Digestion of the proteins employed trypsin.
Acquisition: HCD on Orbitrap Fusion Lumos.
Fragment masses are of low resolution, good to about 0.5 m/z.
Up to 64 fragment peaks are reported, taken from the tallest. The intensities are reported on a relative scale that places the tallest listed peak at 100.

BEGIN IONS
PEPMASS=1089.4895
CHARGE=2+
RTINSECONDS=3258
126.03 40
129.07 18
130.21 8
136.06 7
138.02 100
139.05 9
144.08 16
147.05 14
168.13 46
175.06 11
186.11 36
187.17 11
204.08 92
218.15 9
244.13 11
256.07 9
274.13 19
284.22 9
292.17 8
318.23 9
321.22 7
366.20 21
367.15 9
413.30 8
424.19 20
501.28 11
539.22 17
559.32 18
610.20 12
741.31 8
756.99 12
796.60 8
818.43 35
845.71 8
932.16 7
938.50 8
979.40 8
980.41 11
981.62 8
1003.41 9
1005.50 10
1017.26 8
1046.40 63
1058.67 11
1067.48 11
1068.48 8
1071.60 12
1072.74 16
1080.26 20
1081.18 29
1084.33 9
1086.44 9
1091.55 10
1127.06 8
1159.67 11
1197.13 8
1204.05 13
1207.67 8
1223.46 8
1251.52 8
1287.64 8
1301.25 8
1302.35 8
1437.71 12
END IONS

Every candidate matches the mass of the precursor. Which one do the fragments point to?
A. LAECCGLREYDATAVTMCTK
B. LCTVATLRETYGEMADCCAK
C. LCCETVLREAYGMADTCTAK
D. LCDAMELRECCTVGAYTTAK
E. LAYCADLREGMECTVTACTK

B, namely LCTVATLRETYGEMADCCAK. Matched fragment ions of the b and y series: 1 for A, 12 for B, 4 for C, 5 for D and 3 for E.

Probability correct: 99%
Fragment matches: 424.19 is y4 | 129.07 is y1-18 | 539.22 is y5 | 147.05 is y1 | 1437.71 is b13 | 1071.60 is b10-17 | 610.20 is y6 | 218.15 is y2 | 318.23 is b3 | 741.31 is y7 | 1251.52 is b11 | 845.71 is y15^2+ | 321.22 is y3 | 136.06 is immonium Y